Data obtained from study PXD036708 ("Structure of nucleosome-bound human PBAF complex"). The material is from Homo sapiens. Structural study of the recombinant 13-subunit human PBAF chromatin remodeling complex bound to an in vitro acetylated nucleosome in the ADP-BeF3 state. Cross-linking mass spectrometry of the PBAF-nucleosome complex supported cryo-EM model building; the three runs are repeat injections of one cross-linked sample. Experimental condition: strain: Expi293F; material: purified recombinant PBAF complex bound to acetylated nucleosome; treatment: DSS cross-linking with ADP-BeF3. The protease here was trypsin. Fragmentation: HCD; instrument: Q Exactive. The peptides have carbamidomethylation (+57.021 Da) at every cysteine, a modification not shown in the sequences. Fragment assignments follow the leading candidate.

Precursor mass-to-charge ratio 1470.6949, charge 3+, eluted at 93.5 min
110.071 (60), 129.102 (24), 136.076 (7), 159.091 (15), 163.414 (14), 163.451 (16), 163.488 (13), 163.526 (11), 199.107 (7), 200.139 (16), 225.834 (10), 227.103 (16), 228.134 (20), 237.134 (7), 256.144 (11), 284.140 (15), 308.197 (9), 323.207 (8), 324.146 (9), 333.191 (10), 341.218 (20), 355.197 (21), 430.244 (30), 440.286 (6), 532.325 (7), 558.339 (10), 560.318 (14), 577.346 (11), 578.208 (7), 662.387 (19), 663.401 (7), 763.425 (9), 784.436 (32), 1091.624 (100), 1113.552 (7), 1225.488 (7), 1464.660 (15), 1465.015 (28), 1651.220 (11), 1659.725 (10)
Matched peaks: y_2 +WK = 333.191 | y_3 +P = 430.244 | y_4 +K = 558.339 | y_6 +PE = 784.436 | y_9 +PPI = 1091.624 | b_2 +QV = 228.134 | b_3 +L = 341.218 | b_4 +V = 440.286 | b_5 +H = 577.346 | b_6 +W = 763.425 | b_28 2+ = 1659.725 | y_1-H2O = 129.102 | b_3-H2O = 323.207 | b_5-NH3 = 560.318 | b_9-NH3 = 1113.552 | b_28-NH3 2+ = 1651.220 | a_2 = 200.139 | internal-PE-CO = 199.107 | internal-PE = 227.103 | internal-VH = 237.134 | internal-PW-CO = 256.144 | internal-PW = 284.140 | internal-PPI = 308.197 | internal-HW = 324.146 | internal-PEK = 355.197 | internal-PDSYD = 578.208 | internal-PPIPEK = 662.387 | H immonium = 110.071 | Y immonium = 136.076 | W immonium = 159.091
Hits:
  QVLVHWGFYPDSYDTWVHSNDVDAEIEDPPIPEKPWK selected as M+1 - 0.85
Explained intensity: 81%; Neutral mass: 4409.063 Da (M+1 peak)